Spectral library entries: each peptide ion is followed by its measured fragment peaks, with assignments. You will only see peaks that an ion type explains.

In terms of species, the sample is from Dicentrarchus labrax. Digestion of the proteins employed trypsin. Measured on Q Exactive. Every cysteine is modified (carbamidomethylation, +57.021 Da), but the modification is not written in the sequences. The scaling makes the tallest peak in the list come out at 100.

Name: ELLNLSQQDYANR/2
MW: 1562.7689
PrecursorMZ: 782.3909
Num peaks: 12
136.075 28 imm Y
175.119 52 y1
215.139 52 a2
243.133 46 b2
338.209 27 b3-18
523.262 23 y4
565.338 21 b5-18
766.348 27 y6
894.407 47 y7
981.440 100 y8
1094.514 24 y9
1208.562 24 y10
P(correct): 99%